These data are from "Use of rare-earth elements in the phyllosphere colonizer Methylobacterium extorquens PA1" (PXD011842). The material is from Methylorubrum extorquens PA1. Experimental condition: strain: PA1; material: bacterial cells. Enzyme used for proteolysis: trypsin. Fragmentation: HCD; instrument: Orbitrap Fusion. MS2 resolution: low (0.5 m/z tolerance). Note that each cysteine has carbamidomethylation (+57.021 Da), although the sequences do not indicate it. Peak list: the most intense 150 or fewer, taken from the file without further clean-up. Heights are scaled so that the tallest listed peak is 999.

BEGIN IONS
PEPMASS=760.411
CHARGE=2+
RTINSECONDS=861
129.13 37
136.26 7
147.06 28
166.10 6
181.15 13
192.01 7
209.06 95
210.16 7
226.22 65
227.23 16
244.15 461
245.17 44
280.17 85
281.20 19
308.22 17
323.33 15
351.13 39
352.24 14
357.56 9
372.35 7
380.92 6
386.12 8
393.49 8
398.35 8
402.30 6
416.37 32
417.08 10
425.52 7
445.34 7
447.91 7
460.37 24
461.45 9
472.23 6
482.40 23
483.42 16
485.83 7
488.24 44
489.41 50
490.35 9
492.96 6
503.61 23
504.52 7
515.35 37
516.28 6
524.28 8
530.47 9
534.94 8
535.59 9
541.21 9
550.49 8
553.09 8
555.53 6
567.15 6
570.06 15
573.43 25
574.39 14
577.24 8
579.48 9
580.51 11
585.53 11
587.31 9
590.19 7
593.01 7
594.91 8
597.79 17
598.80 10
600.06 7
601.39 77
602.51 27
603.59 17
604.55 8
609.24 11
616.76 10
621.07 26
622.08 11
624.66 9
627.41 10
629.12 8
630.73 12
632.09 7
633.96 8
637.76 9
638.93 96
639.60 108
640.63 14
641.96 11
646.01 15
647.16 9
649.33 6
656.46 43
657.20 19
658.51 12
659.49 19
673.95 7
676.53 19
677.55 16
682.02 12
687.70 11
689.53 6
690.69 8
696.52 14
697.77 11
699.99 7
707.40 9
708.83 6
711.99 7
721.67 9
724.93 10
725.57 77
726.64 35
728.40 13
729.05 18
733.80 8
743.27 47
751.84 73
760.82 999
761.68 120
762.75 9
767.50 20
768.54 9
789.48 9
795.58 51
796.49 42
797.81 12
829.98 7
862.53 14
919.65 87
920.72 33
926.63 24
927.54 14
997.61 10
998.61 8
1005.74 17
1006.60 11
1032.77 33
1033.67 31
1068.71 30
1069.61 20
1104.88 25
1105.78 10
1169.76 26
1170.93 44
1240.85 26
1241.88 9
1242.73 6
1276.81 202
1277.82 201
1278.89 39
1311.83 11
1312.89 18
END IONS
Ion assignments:
m/z 147.06: y1+
m/z 244.15: y2+
m/z 416.37: y4+
m/z 515.35: y5+
m/z 725.57: y7+
m/z 862.53: y8+
m/z 919.65: y9+
m/z 1032.77: y10+
m/z 1169.76: y11+
m/z 1240.85: y12+
m/z 1311.83: y13+
m/z 656.46: y13++
m/z 209.06: b2+
m/z 280.17: b3+
m/z 351.13: b4+
m/z 488.24: b5+
m/z 601.39: b6+
m/z 658.51: b7+
m/z 795.58: b8+
m/z 1005.74: b10+
m/z 1276.81: b13+
m/z 638.93: b13++
m/z 129.13: y1-H2O+
m/z 226.22: y2-H2O+
m/z 181.15: a2+
m/z 323.33: a4+
m/z 573.43: a6+
m/z 516.28: y5+ isotope
m/z 602.51: b6+ isotope
m/z 726.64: y7+ isotope
m/z 920.72: y9+ isotope
m/z 1006.60: b10+ isotope
m/z 1241.88: y12+ isotope
m/z 1277.82: b13+ isotope
Matches:
1) AHAAHIGHPIVGDPK 99%
Modified residues: none | Theoretical neutral mass: 1518.8055 Da | Intensity explained: 43% | Neutral mass: 1518.807 Da | Order taken from the database: A1-H2, P9-I10, G12-D13